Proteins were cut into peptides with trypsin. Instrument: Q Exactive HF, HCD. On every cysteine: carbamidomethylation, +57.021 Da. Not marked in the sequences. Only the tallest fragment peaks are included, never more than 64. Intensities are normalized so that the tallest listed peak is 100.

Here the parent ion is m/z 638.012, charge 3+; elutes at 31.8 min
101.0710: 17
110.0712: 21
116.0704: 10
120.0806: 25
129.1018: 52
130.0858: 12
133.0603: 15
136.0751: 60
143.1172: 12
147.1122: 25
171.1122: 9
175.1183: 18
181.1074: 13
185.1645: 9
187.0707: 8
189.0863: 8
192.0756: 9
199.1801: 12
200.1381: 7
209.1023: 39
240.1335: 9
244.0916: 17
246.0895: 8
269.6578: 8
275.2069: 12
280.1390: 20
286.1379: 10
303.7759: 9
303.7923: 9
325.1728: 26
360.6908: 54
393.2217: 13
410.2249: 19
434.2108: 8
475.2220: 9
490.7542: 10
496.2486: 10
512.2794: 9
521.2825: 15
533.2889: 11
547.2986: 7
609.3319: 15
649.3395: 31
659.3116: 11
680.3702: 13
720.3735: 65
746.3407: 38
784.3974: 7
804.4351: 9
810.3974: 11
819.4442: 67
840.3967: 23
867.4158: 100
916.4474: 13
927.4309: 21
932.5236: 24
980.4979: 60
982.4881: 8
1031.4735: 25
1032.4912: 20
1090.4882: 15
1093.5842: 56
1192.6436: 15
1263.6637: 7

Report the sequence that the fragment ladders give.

At charge 3+, a precursor m/z of 638.012 gives a neutral mass of 1911.014 Da.

y ladder (C-terminus first), start = water + proton (19.018):
y1 147.1122: +128.0944 = K
y2 275.2069: +128.0947 = K
y4 533.2889: +258.0820 = tentatively E + E
y6 810.3974: +277.1085 = maybe N + Y; order not shown
y7 867.4158: +57.0184 = G
y8 980.4979: +113.0821 = L/I
y9 1093.5842: +113.0863 = L/I
y10 1192.6436: +99.0594 = V
From the final y ion to the full peptide (MH+): 719.38 = a gap, left open

With a proton (1.007) as the starting point, the b ladder from the N-terminus reads:
b2 209.1023: +208.0950 = maybe A + H; order not shown
b3 280.1390: +71.0367 = A
b4 393.2217: +113.0827 = L/I
b5 521.2825: +128.0608 = Q
b6 649.3395: +128.0570 = Q
b7 720.3735: +71.0340 = A
b8 819.4442: +99.0707 = V
b9 932.5236: +113.0794 = L/I

Partial sequence: [gap 208.0950]ALQQAVLLG[gap 277.1085][gap 258.0820]KK. I and L are not distinguished.

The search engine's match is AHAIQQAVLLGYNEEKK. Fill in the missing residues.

208.0950: AH, 208.096 by calculation
277.1085: YN, 277.106 by calculation
258.0820: EE, 258.085 by calculation
The peptide's calculated mass is 1911.021 Da.

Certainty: 0.99
Labelled peaks: [(867.4158, "y7"), (819.4442, "b8"), (720.3735, "b7"), (980.4979, "y8"), (136.0751, "Imm-Y"), (1093.5842, "y9"), (360.6908, "b7++"), (129.1018, "y1-H2O"), (209.1023, "b2"), (649.3395, "b6"), (325.1728, "b6++"), (147.1122, "y1"), (932.5236, "b9"), (110.0712, "Imm-H"), (280.1390, "b3"), (410.2249, "b8++"), (244.0916, "NE internal"), (101.0710, "Imm-Q"), (1192.6436, "y10"), (521.2825, "b5"), (181.1074, "a2"), (393.2217, "b4"), (130.0858, "y1-NH3"), (275.2069, "y2"), (143.1172, "AV-CO internal"), (810.3974, "y6"), (533.2889, "y4"), (490.7542, "y8++"), (171.1122, "AV internal"), (434.2108, "y7++"), (547.2986, "y9++")]